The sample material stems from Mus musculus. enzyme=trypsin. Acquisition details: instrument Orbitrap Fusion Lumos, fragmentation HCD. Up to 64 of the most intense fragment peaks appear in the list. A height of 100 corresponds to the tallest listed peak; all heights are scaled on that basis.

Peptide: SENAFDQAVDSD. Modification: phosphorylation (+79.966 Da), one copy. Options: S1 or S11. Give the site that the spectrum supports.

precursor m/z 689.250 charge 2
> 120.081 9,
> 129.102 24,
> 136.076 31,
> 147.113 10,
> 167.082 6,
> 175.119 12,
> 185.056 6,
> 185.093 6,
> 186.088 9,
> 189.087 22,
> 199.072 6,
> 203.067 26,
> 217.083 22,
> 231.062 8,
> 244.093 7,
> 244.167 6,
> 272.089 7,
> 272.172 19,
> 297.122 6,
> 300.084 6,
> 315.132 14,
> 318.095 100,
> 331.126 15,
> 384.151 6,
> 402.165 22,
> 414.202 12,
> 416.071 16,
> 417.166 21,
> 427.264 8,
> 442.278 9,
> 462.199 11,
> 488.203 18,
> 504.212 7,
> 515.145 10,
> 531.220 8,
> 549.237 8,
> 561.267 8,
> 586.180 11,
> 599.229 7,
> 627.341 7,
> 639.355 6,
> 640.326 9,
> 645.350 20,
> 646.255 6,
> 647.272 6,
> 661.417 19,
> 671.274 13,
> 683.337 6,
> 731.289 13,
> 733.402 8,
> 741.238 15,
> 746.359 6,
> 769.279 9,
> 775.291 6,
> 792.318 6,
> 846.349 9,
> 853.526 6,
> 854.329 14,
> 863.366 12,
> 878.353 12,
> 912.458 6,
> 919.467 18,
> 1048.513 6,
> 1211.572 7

The peptide is SENAFDQAVDS[+79.9663]D; the site is S11. b2 at 217.083, b4 at 402.165 and y3 at 416.071 can be explained by S11 but not by S1.

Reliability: 0.99
Marked peaks: y3-98 = 318.095, y2-98 = 203.067, b4 = 402.165, a2 = 189.087, b2 = 217.083, y4-98 = 417.166, y5-98 = 488.203, y3 = 416.071, b3 = 331.126, ENA internal = 315.132, y7-98 = 731.289, b8 = 863.366, y8-98 = 878.353, DQAV internal = 414.202, y5 = 586.180, ENAF internal = 462.199, y4 = 515.145, imm F = 120.081, b8-17 = 846.349, NA internal = 186.088, b5-18 = 531.220, b5 = 549.237, EN internal = 244.093, b7-17 = 775.291, b4-18 = 384.151, ENA-18 internal = 297.122, b7 = 792.318, b6-18 = 646.255, b2-18 = 199.072